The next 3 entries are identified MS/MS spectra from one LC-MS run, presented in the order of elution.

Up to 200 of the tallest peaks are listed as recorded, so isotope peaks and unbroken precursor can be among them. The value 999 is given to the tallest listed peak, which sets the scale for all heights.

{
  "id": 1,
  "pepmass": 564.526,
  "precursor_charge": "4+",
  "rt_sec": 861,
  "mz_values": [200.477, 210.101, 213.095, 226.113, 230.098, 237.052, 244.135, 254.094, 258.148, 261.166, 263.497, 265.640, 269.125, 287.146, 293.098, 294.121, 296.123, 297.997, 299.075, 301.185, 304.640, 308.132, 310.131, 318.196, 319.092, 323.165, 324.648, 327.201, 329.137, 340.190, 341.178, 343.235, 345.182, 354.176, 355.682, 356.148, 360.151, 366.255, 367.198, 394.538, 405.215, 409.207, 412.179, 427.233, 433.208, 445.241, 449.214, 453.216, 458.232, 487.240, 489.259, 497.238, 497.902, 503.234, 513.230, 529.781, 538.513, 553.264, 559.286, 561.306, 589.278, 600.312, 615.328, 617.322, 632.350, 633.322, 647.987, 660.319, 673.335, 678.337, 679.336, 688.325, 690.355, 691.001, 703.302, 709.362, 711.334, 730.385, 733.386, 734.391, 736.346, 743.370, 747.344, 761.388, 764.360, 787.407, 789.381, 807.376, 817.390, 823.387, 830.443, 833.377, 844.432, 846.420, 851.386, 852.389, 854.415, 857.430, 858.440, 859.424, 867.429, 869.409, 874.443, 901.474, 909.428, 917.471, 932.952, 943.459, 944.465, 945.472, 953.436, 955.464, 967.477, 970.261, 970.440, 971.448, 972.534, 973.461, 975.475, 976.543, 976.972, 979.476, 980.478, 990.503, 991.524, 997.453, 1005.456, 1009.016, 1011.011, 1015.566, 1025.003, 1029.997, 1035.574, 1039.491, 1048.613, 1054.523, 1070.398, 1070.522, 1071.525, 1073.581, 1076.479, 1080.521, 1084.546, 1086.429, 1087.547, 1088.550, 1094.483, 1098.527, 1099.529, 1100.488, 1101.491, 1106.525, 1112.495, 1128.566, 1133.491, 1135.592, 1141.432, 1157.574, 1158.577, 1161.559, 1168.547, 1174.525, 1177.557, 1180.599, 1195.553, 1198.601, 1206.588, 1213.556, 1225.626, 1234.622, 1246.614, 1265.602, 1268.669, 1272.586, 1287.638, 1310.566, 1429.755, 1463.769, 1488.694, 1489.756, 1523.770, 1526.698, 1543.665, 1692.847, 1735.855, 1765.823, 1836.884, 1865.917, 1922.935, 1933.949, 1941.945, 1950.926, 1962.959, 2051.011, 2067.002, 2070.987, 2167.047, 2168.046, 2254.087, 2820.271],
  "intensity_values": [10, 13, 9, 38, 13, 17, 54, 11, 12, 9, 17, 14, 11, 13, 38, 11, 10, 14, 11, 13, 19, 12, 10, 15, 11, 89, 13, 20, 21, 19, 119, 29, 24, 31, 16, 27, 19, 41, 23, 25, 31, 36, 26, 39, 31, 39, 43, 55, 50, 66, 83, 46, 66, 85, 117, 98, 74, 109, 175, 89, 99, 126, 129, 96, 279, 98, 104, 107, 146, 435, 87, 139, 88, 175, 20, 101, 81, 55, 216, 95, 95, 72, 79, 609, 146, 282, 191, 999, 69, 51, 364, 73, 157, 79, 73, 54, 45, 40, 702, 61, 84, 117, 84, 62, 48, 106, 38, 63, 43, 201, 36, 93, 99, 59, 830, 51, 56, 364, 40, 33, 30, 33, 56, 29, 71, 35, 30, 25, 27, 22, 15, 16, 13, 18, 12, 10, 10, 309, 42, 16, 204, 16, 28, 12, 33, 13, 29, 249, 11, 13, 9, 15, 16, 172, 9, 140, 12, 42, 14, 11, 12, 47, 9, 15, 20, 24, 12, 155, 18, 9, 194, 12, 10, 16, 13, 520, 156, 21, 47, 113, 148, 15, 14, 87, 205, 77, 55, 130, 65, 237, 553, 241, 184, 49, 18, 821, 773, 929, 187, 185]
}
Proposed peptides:
  SPEFRISGAPDKYESREVST, probability 99%
Explained peaks: 226.113 internal GAP | 287.146 y5-H2O²⁺ | 296.123 b3-H2O | 341.178 internal PDK | 409.207 b7²⁺ | 647.987 y17³⁺ | 660.319 y6-H2O | 678.337 y6 | 679.336 y6 M+1 | 691.001 y18³⁺ | 711.334 y13-NH3²⁺ | 730.385 b6 | 789.381 b14²⁺ | 807.376 y7 | 874.443 b8 | 917.471 a9 | 945.472 b9 | 970.440 y8 | 971.448 y8 M+1 | 975.475 b17²⁺ | 1025.003 b18²⁺ | 1080.521 y9-H2O | 1084.546 y19²⁺ | 1098.527 y9 | 1099.529 y9 M+1 | 1195.553 y10-H2O | 1213.556 y10 | 1941.945 y17 | 2070.987 y18

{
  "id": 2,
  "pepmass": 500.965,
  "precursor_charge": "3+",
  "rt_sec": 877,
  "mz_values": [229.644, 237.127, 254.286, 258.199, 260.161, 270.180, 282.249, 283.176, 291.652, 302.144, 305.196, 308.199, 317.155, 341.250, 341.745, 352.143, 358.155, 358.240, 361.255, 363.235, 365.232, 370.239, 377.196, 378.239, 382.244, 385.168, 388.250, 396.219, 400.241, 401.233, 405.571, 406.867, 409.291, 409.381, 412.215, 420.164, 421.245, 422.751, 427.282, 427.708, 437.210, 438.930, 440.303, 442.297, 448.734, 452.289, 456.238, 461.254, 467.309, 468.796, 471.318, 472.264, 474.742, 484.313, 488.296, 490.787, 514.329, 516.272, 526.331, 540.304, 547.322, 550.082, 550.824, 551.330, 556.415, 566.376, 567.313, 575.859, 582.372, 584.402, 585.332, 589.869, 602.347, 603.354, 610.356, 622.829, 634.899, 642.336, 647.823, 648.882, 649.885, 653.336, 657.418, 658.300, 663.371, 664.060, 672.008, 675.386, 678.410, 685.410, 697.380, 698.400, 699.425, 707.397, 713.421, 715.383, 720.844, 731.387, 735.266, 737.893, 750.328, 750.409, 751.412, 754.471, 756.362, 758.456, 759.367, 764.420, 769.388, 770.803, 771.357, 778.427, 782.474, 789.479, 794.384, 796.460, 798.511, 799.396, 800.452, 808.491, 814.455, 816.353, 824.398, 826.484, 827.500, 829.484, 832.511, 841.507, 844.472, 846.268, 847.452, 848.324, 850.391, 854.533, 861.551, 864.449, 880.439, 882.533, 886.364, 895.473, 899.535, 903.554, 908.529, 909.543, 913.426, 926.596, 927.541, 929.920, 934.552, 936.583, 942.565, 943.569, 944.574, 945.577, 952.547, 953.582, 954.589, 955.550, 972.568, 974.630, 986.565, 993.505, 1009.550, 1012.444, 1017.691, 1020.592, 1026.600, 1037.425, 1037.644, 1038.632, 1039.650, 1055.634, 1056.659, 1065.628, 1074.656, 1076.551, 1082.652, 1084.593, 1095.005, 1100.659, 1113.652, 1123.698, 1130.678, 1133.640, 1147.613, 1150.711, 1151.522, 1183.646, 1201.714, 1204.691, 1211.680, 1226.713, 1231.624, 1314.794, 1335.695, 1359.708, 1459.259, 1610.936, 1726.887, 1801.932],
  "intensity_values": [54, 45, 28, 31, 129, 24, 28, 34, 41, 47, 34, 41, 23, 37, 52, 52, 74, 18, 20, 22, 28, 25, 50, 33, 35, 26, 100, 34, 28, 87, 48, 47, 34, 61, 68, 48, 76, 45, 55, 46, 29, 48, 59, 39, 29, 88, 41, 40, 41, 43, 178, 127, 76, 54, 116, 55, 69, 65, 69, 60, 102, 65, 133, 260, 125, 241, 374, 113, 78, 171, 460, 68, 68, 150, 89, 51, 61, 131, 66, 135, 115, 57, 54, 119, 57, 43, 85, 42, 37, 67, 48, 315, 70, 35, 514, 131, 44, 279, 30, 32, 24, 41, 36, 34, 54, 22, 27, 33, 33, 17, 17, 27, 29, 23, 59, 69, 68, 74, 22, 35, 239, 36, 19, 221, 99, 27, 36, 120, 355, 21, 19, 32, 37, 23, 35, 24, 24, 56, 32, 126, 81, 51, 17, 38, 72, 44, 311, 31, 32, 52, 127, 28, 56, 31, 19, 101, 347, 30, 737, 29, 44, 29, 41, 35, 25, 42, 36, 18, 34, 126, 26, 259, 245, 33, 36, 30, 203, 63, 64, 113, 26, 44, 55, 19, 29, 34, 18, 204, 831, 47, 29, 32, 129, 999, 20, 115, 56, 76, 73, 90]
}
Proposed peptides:
  SVITKKLEDVKLQ, probability 95%
Explained peaks: 260.161 y2 | 341.250 internal VKL | 358.155 internal LED | 358.240 internal TKK | 370.239 y3-H2O | 388.250 y3 | 401.233 b4 | 422.751 y7²⁺ | 438.930 y11³⁺ | 442.297 internal VITK | 471.318 internal ITKK | 550.824 y9²⁺ | 585.332 y5-NH3 | 602.347 y5 | 648.882 y11-H2O²⁺ | 657.418 b6 | 698.400 y12-H2O²⁺ | 731.387 y6 | 826.484 y7-H2O | 827.500 y7-H2O M+1 | 844.472 y7 | 882.533 b8-NH3 | 899.535 b8 | 954.589 y8-H2O | 955.550 y8-NH3 | 972.568 y8 | 1082.652 y9-H2O | 1100.659 y9 | 1113.652 b10 | 1201.714 y10 | 1314.794 y11

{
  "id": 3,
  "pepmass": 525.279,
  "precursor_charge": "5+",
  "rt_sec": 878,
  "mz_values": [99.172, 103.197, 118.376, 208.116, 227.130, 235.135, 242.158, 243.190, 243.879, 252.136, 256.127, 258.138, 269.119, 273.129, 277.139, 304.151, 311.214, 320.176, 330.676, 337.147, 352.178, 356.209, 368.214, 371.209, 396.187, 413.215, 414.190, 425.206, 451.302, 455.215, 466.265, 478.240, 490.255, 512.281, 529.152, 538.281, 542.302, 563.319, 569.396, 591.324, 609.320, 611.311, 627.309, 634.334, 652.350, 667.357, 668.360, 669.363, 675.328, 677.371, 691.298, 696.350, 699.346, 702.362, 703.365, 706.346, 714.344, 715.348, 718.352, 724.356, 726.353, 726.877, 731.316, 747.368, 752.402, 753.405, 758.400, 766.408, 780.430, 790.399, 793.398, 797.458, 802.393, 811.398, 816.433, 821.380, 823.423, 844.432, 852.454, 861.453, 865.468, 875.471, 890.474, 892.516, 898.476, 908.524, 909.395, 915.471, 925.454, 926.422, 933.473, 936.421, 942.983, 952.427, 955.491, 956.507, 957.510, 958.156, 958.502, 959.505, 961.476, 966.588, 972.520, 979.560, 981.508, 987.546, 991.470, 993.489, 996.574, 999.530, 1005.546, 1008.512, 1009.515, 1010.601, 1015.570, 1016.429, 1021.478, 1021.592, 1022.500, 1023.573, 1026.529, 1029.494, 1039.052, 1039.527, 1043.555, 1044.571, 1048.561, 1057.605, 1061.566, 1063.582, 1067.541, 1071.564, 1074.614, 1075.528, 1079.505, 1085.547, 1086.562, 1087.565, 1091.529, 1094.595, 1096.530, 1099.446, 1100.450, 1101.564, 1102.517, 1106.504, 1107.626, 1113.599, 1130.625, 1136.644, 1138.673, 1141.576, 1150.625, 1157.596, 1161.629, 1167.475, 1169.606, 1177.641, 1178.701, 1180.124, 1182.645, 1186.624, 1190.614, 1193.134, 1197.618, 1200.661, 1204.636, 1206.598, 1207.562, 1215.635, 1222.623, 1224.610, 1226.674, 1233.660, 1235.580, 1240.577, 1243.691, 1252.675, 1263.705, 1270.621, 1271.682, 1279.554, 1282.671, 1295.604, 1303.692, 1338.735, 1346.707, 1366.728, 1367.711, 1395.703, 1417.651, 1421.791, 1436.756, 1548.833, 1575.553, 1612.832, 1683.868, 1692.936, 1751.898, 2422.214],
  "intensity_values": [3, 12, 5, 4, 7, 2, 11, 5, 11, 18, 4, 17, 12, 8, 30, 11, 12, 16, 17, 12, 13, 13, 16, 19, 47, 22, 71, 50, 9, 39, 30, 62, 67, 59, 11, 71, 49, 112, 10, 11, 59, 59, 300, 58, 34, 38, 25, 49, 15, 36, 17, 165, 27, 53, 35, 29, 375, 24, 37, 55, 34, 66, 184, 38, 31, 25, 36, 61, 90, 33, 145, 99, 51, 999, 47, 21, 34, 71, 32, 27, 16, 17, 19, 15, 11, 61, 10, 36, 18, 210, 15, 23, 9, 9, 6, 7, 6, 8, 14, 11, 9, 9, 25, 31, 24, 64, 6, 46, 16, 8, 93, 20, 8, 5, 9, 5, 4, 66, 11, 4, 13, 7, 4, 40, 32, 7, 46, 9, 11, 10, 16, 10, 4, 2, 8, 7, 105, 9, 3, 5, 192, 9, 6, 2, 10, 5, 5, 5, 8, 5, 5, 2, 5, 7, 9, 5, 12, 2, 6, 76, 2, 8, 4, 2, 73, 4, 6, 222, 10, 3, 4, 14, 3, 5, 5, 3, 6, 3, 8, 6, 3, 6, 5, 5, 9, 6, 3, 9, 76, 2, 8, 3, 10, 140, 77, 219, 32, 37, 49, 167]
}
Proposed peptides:
  KAPSGRM[Oxidation]SVLKNLQGLDPSHRISD, probability 99%
Explained peaks: 256.127 internal APS | 413.215 internal NLQG | 414.190 internal QGLD | 455.215 y8-NH3²⁺ | 478.240 internal PSHR | 490.255 y4 | 591.324 internal PSHRI | 609.320 y5-H2O | 627.309 y5 | 634.334 b12-H2O²⁺ | 696.350 y6-H2O | 714.344 y6 | 715.348 y6 M+1 | 726.353 y13²⁺ | 790.399 y14²⁺ | 793.398 y7-H2O | 811.398 y7 | 909.395 y8-NH3 | 926.422 y8 | 979.560 b10-CH4SO | 1015.570 a10 | 1021.478 y9-H2O | 1022.500 y9-NH3 | 1026.529 b10-NH3 | 1039.527 y9 | 1043.555 b10 | 1044.571 b10 M+1 | 1079.505 y10-NH3 | 1091.529 y19²⁺ | 1096.530 y10 | 1193.134 b22-NH3²⁺ | 1206.598 y11-H2O | 1207.562 y11-NH3 | 1224.610 y11 | 1692.936 y15

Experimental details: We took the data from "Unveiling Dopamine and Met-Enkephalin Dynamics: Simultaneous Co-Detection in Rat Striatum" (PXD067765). Sample source (organism): Rattus norvegicus. Fast-scan cyclic voltammetry at carbon microelectrodes was used to co-detect dopamine and met-enkephalin release in rat striatal slices under electrical stimulation of varying parameters. Peptides released from slices were captured on C18 microbeads and analysed by mass spectrometry to validate the enkephalin signals. Recorded for this sample: material: striatal slice releasate; extract: C18 microbead capture. Measurement was carried out with no protease digestion. These spectra were measured on timsTOF Pro 2.